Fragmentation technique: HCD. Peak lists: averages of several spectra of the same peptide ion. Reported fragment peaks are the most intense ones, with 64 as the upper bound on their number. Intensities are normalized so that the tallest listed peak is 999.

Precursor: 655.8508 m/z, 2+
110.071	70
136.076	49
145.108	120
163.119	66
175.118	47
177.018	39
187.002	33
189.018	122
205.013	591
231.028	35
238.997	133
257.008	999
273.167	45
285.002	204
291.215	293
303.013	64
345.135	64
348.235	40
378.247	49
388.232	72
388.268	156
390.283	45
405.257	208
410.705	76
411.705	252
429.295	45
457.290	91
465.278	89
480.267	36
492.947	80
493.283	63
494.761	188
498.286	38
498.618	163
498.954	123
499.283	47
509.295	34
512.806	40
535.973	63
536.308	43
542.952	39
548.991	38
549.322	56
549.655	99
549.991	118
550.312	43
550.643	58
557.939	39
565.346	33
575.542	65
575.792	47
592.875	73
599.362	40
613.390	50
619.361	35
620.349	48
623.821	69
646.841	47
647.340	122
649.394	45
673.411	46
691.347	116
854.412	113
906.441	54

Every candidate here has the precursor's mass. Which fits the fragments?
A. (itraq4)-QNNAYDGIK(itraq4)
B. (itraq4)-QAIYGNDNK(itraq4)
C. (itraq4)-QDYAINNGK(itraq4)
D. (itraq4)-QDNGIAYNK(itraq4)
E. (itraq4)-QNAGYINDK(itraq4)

B

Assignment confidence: 0.99
Explained peaks:
m/z 291.215: y1 +K(itraq4)
m/z 405.257: y2 +N
m/z 691.347: y5 +GND
m/z 854.412: y6 +Y
m/z 273.167: b1 +(itraq4)-Q
m/z 457.290: b3 +AI
m/z 620.349: b4 +Y
m/z 906.441: b7 +GND
m/z 388.232: y2-NH3
m/z 429.295: a3
m/z 646.841: precursor-H2O++
m/z 647.340: precursor-NH3++
m/z 136.076: immonium Y
m/z 145.108: intact tag